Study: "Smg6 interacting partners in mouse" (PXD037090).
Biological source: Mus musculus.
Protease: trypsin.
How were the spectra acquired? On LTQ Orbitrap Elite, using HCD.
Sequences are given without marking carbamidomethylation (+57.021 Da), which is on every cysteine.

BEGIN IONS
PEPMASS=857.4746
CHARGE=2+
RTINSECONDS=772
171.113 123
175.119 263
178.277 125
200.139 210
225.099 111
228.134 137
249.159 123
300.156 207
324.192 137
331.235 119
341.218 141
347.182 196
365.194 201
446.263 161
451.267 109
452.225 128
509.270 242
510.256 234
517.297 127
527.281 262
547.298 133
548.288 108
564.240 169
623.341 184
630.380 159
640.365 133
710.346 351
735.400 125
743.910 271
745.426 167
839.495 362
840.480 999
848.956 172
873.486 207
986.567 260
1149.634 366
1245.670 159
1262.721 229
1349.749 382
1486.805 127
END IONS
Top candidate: NIHSLYLQSNKIQR (prob. 0.99)
PTMs: none; Formula: C75H124N24O22; Calculated mass: 1712.9322 Da; Matched intensity: 49%; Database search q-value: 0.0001; Protein: Leucine-rich repeat-containing protein 46 (Lrrc46, Q9DAP0); Organism: Mus musculus
Identified fragments: 1349.749 y11; 1149.634 y9; 743.910 y12++; 175.119 y1; 986.567 y8; 1262.721 y10; 200.139 a2; 873.486 y7; 365.194 b3; 347.182 b3-H2O; 623.341 y10-NH3++; 848.956 prec-NH3++; 745.426 y6; 228.134 b2; 547.298 b5-H2O; 452.225 b4; 1486.805 y12; 735.400 y12-NH3++; 225.099 internal HS; 451.267 internal IHSL; 548.288 b5-NH3